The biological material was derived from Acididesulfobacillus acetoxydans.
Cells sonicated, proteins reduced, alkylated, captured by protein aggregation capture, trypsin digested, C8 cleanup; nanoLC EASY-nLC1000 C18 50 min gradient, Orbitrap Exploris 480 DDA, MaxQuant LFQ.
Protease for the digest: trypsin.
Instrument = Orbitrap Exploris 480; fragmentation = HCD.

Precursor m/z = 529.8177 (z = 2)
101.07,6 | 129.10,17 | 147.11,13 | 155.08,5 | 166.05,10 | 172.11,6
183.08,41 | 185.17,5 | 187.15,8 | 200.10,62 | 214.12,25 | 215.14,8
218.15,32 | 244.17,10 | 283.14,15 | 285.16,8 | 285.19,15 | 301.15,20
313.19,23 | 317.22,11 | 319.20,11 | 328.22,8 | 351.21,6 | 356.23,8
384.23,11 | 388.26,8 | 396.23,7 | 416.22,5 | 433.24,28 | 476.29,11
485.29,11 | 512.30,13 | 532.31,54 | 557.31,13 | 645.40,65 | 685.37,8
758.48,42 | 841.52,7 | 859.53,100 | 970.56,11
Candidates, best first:
1. AQTLIVNTAK [high, 99%]
Theoretical neutral mass: 1057.6132 Da; Matched intensity: 78%; Taxon: Acididesulfobacillus acetoxydans; Stretches of unproven order: A1-Q2
Marked peaks:
- Q immonium, 101.07
- y1-H2O+, 129.10
- y1+, 147.11
- a2+, 172.11
- b2-NH3+, 183.08
- int. TL-CO, 187.15
- b2+, 200.10
- int. VN, 214.12
- int. TL, 215.14
- y2+, 218.15
- b3-H2O+, 283.14
- b3+, 301.15
- y3+, 319.20
- int. TLI, 328.22
- b4-H2O+, 396.23
- y4-NH3+, 416.22
- y4+, 433.24
- y9-H2O++, 485.29
- y5+, 532.31
- y6+, 645.40
- y7+, 758.48
- y8-H2O+, 841.52
- y8+, 859.53
- y9-NH3+, 970.56